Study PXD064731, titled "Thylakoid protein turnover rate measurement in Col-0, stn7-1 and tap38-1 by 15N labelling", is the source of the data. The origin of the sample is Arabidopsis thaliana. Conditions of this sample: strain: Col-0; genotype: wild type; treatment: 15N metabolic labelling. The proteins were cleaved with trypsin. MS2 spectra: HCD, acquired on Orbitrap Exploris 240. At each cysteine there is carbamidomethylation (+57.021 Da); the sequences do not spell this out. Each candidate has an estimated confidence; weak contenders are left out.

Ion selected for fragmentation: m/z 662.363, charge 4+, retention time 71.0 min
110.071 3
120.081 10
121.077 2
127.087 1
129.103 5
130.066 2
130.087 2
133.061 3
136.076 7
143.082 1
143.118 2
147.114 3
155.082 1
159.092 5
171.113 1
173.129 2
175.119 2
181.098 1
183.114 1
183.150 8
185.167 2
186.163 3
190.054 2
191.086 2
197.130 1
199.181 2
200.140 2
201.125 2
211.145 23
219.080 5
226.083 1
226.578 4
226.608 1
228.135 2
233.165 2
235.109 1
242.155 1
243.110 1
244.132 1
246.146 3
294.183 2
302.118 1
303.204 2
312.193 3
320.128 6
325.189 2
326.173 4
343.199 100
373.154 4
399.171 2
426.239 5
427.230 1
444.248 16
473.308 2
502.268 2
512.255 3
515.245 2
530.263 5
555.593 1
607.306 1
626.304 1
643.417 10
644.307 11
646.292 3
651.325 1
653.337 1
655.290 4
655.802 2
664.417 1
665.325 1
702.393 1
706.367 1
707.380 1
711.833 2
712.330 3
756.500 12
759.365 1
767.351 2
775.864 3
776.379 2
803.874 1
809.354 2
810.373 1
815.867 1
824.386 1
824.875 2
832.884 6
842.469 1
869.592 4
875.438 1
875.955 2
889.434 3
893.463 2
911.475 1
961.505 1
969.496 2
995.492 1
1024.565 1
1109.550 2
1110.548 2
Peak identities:
- y1 +K, 147.114
- y3 +GV, 303.204
- y5 +GL, 473.308
- y7 +GL, 643.417
- y8 +L, 756.500
- y9 +I, 869.592
- b2 +KD, 244.132
- b5 +EAA, 515.245
- b6 +M, 646.292
- b7 +Y, 809.354
- b11^2+, 655.290
- b12^2+ +I, 711.833
- b13^2+ +Q, 775.864
- b14^2+ +N, 832.884
- b14^3+, 555.593
- b15^2+ +L, 889.434
- y1-H2O, 129.103
- y1-NH3, 130.087
- b13-NH3^2+, 767.351
- b14-NH3^2+, 824.386
- imm. Y, 136.076
- b12^2+ isotope, 712.330
Hits: {"KDEAAMYKNEEIQNLILGLGLGVK": "99%"}
Modified residues: none
Calculated mass: 2645.4098 Da
Intensity explained: 20%
Bond coverage: 14 of 23
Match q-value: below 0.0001
Precursor neutral mass: 2645.423 Da